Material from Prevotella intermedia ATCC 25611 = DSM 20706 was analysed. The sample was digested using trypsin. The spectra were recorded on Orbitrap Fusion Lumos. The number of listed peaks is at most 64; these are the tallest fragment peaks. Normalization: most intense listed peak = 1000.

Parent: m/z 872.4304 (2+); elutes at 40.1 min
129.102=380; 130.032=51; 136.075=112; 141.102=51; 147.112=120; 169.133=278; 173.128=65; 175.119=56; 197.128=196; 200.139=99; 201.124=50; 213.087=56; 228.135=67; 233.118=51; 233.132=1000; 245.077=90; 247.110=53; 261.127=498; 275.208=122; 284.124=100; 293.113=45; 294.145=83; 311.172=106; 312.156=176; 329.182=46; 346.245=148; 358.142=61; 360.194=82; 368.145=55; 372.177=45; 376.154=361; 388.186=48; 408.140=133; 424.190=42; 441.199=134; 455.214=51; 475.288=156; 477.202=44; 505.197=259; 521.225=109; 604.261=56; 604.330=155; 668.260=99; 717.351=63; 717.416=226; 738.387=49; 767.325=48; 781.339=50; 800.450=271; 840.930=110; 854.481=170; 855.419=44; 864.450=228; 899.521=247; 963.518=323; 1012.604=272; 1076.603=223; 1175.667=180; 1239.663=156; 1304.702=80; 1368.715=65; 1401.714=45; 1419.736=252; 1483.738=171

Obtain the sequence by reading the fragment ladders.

The precursor has m/z 872.4304 and charge 2+, which gives a neutral mass of 1742.846 Da.

Series: y; read from: C-terminus; start: water plus a proton (19.018):
y1 147.112: +128.094 = K
y2 275.208: +128.096 = K
y3 346.245: +71.037 = A
y4 475.288: +129.043 = E
y5 604.330: +129.042 = E
y6 717.416: +113.086 = L/I
y7 864.450: +147.034 = M(+15.99)
y8 963.518: +99.068 = V
y9 1076.603: +113.085 = L/I
y10 1239.663: +163.060 = Y
y11 1368.715: +129.052 = E
y12 1483.738: +115.023 = D
What remains between the final y ion and the whole peptide (MH+)? 260.12 = a mass that would fit L/I + M(+15.99), or P + Y

b series, N-terminal residue first, counted from a proton (1.007):
b2 261.127: +260.120 = a mass that would fit L/I + M(+15.99), or P + Y
b3 376.154: +115.027 = D
b4 505.197: +129.043 = E
b5 668.260: +163.063 = Y
b6 781.339: +113.079 = L/I

From these steps alone: [gap 260.120]DEYLVM[Oxidation]LEEAKK. L is written for L/I.

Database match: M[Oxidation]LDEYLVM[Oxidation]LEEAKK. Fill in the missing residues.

- M[Oxidation]L: calculated 260.119, observed 260.120
Peptide mass: 1742.847 Da (calculated).

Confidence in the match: 0.99
Fragment matches:
y1-18 129.10
imm. Y 136.08
y1 147.11
b2-64 197.13
int. AK 200.14
a2 233.13
int. DE 245.08
int. VM[Oxidation] 247.11
b2 261.13
y2 275.21
int. EY 293.11
int. EAK-18 311.17
b3-64 312.16
int. EAK 329.18
y3 346.25
b3-18 358.14
int. LVM[Oxidation] 360.19
int. LEE 372.18
b3 376.15
int. DEY 408.14
b4-64 441.20
y4 475.29
a4 477.20
b4 505.20
int. LDEY 521.23
b5-64 604.26
y5 604.33
b5 668.26
b6-64 717.35
y6 717.42
b6 781.34
y7-64 800.45
y7 864.45
y8-64 899.52
y8 963.52
y9-64 1012.60
y9 1076.60
y10-64 1175.67
y10 1239.66
y11-64 1304.70
y11 1368.72
y12-64 1419.74
y12 1483.74